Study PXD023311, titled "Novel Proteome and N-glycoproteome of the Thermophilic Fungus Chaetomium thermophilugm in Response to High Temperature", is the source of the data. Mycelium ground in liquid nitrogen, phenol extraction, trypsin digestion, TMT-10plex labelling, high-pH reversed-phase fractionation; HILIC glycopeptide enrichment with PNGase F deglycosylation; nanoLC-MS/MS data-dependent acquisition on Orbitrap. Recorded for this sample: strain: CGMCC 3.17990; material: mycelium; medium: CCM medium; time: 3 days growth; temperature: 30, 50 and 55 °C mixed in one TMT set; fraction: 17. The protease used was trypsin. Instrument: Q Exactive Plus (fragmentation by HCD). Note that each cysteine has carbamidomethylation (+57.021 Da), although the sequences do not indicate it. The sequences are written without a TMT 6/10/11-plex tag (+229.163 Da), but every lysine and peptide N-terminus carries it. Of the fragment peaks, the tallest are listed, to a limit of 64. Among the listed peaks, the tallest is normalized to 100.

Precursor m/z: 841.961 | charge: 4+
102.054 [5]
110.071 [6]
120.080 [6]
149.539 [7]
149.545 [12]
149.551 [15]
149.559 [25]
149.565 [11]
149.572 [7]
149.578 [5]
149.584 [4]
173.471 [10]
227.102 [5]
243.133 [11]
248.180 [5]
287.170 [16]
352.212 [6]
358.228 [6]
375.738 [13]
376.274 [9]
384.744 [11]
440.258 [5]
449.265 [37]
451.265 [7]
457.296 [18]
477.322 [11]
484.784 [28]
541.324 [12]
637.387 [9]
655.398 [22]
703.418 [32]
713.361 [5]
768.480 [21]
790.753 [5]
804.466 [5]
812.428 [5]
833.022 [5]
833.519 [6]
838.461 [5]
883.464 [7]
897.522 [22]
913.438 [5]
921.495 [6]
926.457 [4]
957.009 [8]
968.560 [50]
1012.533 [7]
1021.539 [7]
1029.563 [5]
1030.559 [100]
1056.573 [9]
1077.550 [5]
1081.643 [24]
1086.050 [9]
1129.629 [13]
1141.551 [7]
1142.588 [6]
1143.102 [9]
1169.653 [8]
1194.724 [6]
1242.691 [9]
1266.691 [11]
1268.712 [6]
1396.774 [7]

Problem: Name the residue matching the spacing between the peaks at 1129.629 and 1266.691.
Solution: A residue mass of 137.059, that of histidine (H), matches the observed gap of 137.062.

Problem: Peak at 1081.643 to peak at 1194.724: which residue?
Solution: The step is 113.081; leucine or isoleucine (L/I) has residue mass 113.084 and matches it.

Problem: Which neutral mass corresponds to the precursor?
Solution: 3363.815 Da, from (m/z − 1.00728) × 4.

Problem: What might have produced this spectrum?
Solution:
#1 QVPTLEALLEEADFVTLHVPETPETK (99%)

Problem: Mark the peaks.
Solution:
376.274 y1
477.322 y2
703.418 y4
352.212 y4++
804.466 y5
1030.559 y7
1129.629 y8
1266.691 y9
921.495 y14++
957.009 y15++
1021.539 y16++
1086.050 y17++
1142.588 y18++
358.228 b1
457.296 b2
655.398 b4
768.480 b5
897.522 b6
968.560 b7
1081.643 b8
1194.724 b9
1077.550 y17-NH3++
637.387 b4-H2O
227.102 int(PE)
243.133 int(LE)
451.265 int(VTLH)
102.054 Imm-E
110.071 Imm-H
120.080 Imm-F

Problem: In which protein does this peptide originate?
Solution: 2-oxoglutarate reductase (CTHT_0028080, G0S7G7, Chaetomium thermophilum), residues 247 to 272.

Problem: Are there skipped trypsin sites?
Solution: It has none.

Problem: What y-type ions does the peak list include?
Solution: y1, y2, y4, y5, y7, y8, y9, y14, y15, y16, y17 and y18.

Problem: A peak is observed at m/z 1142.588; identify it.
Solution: For m/z 1142.588, the assignment is y18++: the last 18 residues (LEEADFVTLHVPETPETK), charge 2+.